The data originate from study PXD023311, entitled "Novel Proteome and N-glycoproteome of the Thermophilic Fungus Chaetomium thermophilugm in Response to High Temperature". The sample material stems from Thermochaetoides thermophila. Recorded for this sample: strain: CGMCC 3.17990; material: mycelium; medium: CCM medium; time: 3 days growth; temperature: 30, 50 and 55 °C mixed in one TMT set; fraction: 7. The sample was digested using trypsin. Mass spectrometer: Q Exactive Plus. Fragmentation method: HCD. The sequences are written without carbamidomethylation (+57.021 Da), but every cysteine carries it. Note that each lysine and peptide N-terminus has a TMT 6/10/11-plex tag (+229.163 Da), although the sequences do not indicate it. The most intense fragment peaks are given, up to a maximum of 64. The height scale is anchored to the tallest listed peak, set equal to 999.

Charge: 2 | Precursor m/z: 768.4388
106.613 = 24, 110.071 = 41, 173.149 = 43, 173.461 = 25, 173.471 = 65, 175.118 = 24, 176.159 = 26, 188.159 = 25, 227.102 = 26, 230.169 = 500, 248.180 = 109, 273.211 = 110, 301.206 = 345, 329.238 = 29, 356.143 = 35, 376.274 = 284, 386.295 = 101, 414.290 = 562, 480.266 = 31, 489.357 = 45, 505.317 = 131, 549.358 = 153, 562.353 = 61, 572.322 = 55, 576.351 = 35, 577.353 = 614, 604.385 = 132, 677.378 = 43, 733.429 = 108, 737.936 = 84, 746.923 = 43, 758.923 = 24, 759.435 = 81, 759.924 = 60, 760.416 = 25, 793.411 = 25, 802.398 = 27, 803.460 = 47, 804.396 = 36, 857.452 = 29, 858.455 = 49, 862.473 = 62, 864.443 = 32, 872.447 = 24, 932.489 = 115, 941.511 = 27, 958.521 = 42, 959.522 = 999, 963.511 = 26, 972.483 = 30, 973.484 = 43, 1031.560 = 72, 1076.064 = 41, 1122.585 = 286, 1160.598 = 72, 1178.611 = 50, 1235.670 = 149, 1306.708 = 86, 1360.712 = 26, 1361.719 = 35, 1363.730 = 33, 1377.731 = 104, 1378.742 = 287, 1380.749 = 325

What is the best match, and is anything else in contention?
ALYPEEVEK
Certainty: 99%

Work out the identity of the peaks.
376.27 is y1+, 505.32 is y2+, 604.39 is y3+, 733.43 is y4+, 862.47 is y5+, 959.52 is y6+, 480.27 is y6++, 1122.59 is y7+, 1235.67 is y8+, 301.21 is b1+, 414.29 is b2+, 577.35 is b3+, 932.49 is b6+, 1031.56 is b7+, 1160.60 is b8+, 941.51 is y6-H2O+, 273.21 is a1+, 386.30 is a2+, 549.36 is a3+, 759.44 is prec-H2O++, 759.92 is prec-NH3++, 227.10 is internal PE, 356.14 is internal PEE, 230.17 is whole tag

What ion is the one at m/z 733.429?
The ion y4+ gives the peak at m/z 733.429; it corresponds to the last 4 residues (EVEK), charge 1+.

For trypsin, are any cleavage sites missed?
Zero missed sites.

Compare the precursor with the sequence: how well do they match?
We calculate m/z 768.4397, so the error is -1.2 ppm.